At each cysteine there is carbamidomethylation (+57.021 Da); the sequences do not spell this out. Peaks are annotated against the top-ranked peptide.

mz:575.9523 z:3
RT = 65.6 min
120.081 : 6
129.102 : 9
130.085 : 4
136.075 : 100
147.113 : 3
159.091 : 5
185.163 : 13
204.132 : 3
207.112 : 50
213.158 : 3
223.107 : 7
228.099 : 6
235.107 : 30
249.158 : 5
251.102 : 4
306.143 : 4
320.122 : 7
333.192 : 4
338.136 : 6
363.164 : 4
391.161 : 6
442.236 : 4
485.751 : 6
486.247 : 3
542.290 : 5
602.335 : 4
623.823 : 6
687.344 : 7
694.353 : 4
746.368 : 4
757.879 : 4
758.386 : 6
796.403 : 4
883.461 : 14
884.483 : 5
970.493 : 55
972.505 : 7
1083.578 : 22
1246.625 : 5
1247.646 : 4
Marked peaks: {"imm Y": 136.075, "y8": 970.493, "a2": 207.112, "b2": 235.107, "y9": 1083.578, "y7": 883.461, "y1-H2O": 129.102, "y5": 687.344, "internal SSY-H2O": 320.122, "internal SY-CO": 223.107, "y10++": 623.823, "y8++": 485.751, "internal SSY": 338.136, "imm W": 159.091, "y10": 1246.625, "y9++": 542.290, "b3": 306.143, "y2": 333.192, "y7++": 442.236, "internal SY": 251.102, "y13++": 746.368, "y1-NH3": 130.085, "y1": 147.113}
Match: YAASSYLSLT[Dehydrated]PEQWK (prob. 0.85); something else (prob. 0.15)
Modifications: dehydration on T10; Elemental formula: C81H116N18O24; Share of listed intensity explained: 80%; Bond coverage: 9 of 14; Residues the ladder does not order: Y1-A2, L9-T10, P11-Q13

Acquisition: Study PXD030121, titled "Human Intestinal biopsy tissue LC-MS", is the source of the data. This one is from Homo sapiens. Sample conditions: material: colon biopsy tissue; clinical group: severe ulcerative colitis; treatment: none (no infliximab history). Proteins were cut into peptides with trypsin. Run on Orbitrap Exploris 480, fragmented with HCD.